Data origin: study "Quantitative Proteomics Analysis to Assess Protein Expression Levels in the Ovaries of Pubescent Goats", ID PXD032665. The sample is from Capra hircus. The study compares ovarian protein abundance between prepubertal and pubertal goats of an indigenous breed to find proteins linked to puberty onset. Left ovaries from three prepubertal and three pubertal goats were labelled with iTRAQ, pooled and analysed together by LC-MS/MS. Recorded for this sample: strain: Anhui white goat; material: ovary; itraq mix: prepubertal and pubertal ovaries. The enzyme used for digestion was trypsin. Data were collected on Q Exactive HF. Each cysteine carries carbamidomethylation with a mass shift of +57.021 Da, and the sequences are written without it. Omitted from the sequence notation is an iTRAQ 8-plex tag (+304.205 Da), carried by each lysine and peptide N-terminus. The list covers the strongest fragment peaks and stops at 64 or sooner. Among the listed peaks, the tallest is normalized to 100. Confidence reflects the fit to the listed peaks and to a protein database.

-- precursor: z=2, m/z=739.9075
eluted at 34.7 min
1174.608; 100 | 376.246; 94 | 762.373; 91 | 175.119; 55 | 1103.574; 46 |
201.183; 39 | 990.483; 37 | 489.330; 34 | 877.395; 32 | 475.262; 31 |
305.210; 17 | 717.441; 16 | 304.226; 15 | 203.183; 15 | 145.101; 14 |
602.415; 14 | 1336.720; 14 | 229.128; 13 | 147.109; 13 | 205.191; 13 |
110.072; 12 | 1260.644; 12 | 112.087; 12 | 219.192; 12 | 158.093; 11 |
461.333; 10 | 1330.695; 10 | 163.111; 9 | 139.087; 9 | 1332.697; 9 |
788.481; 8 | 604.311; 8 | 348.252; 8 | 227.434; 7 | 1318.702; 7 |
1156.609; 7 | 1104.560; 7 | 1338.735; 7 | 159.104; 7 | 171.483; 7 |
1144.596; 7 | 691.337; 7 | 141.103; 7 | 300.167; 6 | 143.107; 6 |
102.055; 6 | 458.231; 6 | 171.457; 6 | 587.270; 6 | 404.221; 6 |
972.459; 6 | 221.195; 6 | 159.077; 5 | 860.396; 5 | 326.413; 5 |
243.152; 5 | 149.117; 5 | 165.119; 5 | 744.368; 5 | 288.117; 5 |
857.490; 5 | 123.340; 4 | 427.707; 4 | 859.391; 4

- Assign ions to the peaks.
  Imm-E 102.055
Imm-R-NH3 112.087
y1-NH3 158.093
internal AS 159.077
y1 175.119
y2-NH3 229.128
internal ASE 288.117
y3-NH3 300.167
tag ion 305.210
a1 348.252
b1 376.246
y4 404.221
y5-NH3 458.231
a2 461.333
y5 475.262
b2 489.330
y6-NH3 587.270
b3 602.415
y6 604.311
y7 691.337
b4 717.441
y8-H2O 744.368
y8 762.373
b5 788.481
b6-H2O 857.490
y9-H2O 859.391
y9 877.395
y10-H2O 972.459
y10 990.483
y11 1103.574
b9-H2O 1144.596

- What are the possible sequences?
  ALIDASEASAAR (prob. 0.99)

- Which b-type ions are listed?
  b1, b2, b3, b4 and b5.